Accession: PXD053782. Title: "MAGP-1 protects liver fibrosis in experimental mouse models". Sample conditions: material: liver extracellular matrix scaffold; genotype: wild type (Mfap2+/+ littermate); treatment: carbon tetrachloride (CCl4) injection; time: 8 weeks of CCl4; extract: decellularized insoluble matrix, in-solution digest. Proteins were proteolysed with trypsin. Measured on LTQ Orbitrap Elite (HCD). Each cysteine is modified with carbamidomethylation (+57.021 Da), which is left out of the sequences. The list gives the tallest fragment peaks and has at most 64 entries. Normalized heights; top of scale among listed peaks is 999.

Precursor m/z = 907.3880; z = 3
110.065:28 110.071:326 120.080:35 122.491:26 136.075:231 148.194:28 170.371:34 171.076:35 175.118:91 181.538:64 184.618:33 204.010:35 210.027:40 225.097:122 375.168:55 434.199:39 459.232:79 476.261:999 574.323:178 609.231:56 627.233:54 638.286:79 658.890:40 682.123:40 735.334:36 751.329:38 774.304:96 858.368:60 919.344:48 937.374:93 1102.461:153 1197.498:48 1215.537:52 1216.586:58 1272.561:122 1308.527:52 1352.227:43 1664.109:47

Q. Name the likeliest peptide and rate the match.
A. HSGTEDFYPYNHGISYTCDPGFR 0.99

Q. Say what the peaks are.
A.
* 476.261 = y(4)
* 110.071 = imm H
* 136.075 = imm Y
* 1102.461 = y(9)
* 1272.561 = y(11)
* 225.097 = b(2)
* 774.304 = b(7)
* 937.374 = b(8)
* 175.118 = y(1)
* 459.232 = y(4)-NH3
* 609.231 = b(6)-H2O
* 375.168 = int. PYN
* 627.233 = b(6)
* 1215.537 = y(10)
* 1197.498 = b(10)
* 919.344 = b(8)-H2O
* 751.329 = y(6)
* 120.080 = imm F

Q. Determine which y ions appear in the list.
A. y1, y4, y6, y9, y10 and y11.

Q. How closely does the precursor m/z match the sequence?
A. Calculation gives m/z 907.3872, hence an error of +0.9 ppm.

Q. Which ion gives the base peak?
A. The identity of the m/z 476.261 peak is y(4): the last 4 residues (PGFR), charge 1+.